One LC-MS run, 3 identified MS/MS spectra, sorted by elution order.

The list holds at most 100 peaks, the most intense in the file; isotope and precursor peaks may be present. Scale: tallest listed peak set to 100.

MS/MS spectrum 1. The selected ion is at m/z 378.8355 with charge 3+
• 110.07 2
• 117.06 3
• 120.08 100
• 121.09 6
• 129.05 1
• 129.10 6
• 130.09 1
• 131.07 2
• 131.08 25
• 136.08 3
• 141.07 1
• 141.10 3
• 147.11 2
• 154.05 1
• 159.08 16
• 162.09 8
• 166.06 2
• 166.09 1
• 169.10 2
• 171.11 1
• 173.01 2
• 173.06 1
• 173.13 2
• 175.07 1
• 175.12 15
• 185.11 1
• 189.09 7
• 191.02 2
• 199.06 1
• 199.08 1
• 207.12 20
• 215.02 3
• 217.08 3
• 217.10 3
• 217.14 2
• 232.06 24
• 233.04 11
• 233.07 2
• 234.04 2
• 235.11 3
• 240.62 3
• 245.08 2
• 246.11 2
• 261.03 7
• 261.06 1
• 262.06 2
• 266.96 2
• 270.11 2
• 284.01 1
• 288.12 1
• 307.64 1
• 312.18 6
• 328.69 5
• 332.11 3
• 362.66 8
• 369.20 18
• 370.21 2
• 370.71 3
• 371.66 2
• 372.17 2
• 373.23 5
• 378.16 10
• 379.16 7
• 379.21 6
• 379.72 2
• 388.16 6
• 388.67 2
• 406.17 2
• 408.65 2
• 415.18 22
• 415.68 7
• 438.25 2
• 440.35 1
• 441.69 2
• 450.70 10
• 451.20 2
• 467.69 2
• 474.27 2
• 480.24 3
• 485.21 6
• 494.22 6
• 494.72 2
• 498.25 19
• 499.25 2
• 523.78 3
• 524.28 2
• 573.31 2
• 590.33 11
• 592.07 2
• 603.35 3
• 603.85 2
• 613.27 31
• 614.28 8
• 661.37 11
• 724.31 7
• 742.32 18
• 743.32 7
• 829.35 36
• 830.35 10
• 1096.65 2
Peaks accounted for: imm. F (120.08), y7 (829.35), y5 (613.27), internal SA-CO (131.08), y7^2+ (415.18), a2 (207.12), y4 (498.25), y3 (369.20), y6 (742.32), internal SA (159.08), y1 (175.12), y8^2+ (450.70), y7 isotope (830.35), y6-H2O^2+ (362.66), y5 isotope (614.28), internal SE-CO (189.09), y6 isotope (743.32), y7^2+ isotope (415.68), y6-H2O (724.31), y9^2+ (494.22), y9-H2O^2+ (485.21), imm. F isotope (121.09), y2 (312.18), internal SE (217.08), b2-H2O (217.10), b2 (235.11), y4-H2O (480.24), y4-H2O^2+ (240.62), internal SED (332.11), y3 isotope (370.21), internal SAS (246.11), internal ED (245.08), y4 isotope (499.25), y9^2+ isotope (494.72), y7-H2O^2+ (406.17), y8^2+ isotope (451.20), y8-H2O^2+ (441.69), imm. H (110.07), y6^2+ (371.66), internal ASE-H2O (270.11), y6^2+ isotope (372.17), internal SE-H2O (199.08), internal SA-H2O (141.07), internal ASE (288.12), y3^2+ (185.11)
Sequence: FSASEDEGHR, 0.99

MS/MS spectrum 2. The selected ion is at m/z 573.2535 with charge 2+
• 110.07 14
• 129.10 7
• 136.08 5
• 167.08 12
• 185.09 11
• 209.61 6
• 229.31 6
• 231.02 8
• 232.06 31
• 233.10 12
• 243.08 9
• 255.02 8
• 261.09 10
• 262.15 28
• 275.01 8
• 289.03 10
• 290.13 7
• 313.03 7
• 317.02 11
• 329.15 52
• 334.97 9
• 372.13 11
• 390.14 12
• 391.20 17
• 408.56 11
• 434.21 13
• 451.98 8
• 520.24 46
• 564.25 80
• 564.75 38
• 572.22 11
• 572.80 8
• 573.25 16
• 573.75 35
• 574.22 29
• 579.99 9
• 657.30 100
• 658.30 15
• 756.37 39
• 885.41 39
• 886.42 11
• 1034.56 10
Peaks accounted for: y5 (657.30), parent-H2O^2+ (564.25), y5^2+ (329.15), y4 (520.24), y6 (756.37), y7 (885.41), parent-H2O^2+ isotope (564.75), y2 (262.15), y3 (391.20), parent^2+ (573.25), y5 isotope (658.30), imm. H (110.07), y7-H2O^2+ (434.21), b3 (390.14), a2 (233.10), y7 isotope (886.42), b3-H2O (372.13), b2 (261.09), b2-H2O (243.08)
Sequence: EMEVHEESR, 0.99

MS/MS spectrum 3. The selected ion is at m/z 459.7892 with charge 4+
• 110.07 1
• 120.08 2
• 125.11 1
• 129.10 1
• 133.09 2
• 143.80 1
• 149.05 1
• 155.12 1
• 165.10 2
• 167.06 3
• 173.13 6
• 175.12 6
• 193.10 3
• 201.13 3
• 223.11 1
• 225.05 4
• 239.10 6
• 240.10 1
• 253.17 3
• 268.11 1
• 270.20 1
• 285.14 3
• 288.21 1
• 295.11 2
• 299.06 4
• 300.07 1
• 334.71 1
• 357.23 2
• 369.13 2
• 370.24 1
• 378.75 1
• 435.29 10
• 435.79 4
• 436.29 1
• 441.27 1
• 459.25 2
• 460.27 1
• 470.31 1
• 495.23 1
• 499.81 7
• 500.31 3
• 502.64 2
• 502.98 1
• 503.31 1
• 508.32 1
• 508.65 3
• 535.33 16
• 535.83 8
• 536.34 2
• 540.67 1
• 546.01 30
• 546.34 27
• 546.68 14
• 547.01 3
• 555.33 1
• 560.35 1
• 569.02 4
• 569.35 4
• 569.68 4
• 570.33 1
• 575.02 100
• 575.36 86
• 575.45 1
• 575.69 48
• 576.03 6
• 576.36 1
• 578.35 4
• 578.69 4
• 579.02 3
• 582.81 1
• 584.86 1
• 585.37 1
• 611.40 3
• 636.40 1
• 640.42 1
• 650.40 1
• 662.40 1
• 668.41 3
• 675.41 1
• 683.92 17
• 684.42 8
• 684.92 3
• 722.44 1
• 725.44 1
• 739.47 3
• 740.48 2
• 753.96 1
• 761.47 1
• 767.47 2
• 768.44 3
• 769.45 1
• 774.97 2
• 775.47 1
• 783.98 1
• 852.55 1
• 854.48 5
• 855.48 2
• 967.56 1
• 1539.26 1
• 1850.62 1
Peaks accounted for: y15^3+ (575.02), y15^3+ isotope (575.36), y15^3+ 2nd isotope (575.69), y14^3+ (546.01), y14^3+ isotope (546.34), y12^2+ (683.92), y9^2+ (535.33), y14^3+ 2nd isotope (546.68), y7^2+ (435.29), y9^2+ isotope (535.83), y12^2+ isotope (684.42), y8^2+ (499.81), a2 (173.13), y15^3+ 3rd isotope (576.03), y7^2+ isotope (435.79), b15^3+ (569.02), b15^3+ isotope (569.35), b6 (668.41), y12^2+ 2nd isotope (684.92), y8^2+ isotope (500.31), y5-NH3 (611.40), y14^3+ 3rd isotope (547.01), b2 (201.13), y9^3+ (357.23), y9^2+ 2nd isotope (536.34), y10^2+ (584.86), y7-NH3 (852.55), b4 (470.31), y13^3+ (508.32), y10^2+ isotope (585.37), y7^2+ 2nd isotope (436.29), b9 (967.56), y6^2+ (378.75), b6-H2O (650.40), a6 (640.42), internal LR (270.20), b6^2+ (334.71), y12-NH3^2+ (675.41)
Sequence: LSLRPTVAELQARRIL, 0.99

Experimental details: Taxonomy: Homo sapiens. The fragmentation method was HCD.